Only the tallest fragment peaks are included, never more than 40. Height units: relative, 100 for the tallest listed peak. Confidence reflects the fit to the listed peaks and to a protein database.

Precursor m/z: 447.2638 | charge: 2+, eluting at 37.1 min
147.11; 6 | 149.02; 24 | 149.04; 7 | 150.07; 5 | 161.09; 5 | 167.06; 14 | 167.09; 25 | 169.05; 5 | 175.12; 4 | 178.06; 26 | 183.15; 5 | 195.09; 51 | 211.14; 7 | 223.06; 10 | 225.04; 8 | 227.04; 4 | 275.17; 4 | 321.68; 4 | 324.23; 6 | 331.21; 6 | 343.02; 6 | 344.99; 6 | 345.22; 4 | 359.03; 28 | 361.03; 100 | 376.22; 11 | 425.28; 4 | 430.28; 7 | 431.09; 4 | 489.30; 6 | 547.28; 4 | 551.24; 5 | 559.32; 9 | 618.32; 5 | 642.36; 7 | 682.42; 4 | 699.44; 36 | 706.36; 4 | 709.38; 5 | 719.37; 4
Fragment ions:
  147.11 y1
  167.09 a2
  195.09 b2
  275.17 y2
  324.23 internal PLL
  376.22 y3
  425.28 internal PLLT
  489.30 y4
  699.44 y6
Suggested sequence: GHPLLTQK
Est. probability: 0.99
Close rivals: none close
PTMs: none; Formula: C40H68N12O11; Precursor error: -0.0 ppm; Intensity explained: 31%; Backbone bonds with an ion: 5 of 7; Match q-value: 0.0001; Protein match: Transcriptional regulator, LysR family (oxyR, Q6MJZ8); Organism: Bdellovibrio bacteriovorus; Residues whose order the peaks leave open: G1-H2, P3-L4
Probable second peptide in the scan: TSM[Oxidation]EVGVR (2+), giving y1 175.12, y3 331.21, y4 430.28, y5 559.32, y6 706.36

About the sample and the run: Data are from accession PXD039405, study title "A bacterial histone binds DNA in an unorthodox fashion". Recorded for this sample: organism: Bdellovibrio bacteriovorus; material: cells; extract: whole cell extract; method: Q Exactive, HCD, 120 min gradient. Digestion enzyme: trypsin. Fragmentation used: HCD.